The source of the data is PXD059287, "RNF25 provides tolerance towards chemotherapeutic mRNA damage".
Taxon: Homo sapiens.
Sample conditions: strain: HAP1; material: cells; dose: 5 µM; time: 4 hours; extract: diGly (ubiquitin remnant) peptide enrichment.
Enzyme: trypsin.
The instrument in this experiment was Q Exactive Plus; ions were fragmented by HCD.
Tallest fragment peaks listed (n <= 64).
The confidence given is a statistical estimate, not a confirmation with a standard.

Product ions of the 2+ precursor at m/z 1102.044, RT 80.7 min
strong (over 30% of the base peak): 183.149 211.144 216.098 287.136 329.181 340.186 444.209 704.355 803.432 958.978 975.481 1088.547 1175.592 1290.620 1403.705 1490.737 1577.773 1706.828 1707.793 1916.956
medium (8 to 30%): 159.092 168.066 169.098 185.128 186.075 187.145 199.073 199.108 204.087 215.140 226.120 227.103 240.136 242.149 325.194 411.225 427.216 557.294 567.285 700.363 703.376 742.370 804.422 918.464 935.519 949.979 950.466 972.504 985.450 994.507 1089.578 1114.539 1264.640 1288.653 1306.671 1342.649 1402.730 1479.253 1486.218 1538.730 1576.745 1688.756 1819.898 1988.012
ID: SQAPLESSLDSLGDVFLDSGR[Label:13C(6)15N(4)]
Confidence: very strong, 99%
Modified residues: a heavy SILAC label on R21; Molecular formula: C87[13C]6H149N21[15N]4O36; Calculated monoisotopic mass: 2202.0680 Da; Explained intensity: 72%; Backbone bonds with an ion: 18 of 20; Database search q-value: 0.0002; Protein match: Nuclear mitotic apparatus protein 1 (NUMA1, Q14980); Taxon: Homo sapiens; Precursor neutral mass: 2202.073 Da; Stretches of unproven order: S1-Q2, S11-L12
Fragment annotation:
1577.773	y15+
975.481	y9+
216.098	b2+
1290.620	y12+
329.181	y3+
1490.737	y14+
1175.592	y11+
183.149	internal PL-CO
340.186	internal PLE
1916.956	y18+
704.355	y6+
803.432	y7+
211.144	internal PL
287.136	b3+
1403.705	y13+
958.978	y18++
1706.828	y16+
444.209	y4+
557.294	y5+
169.098	internal AP
994.507	y19++
1819.898	y17+
918.464	y8+
1988.012	y19+
411.225	internal APLE
242.149	y2+
949.979	y18-H2O++
950.466	y18-NH3++
185.128	y1+
199.073	b2-NH3+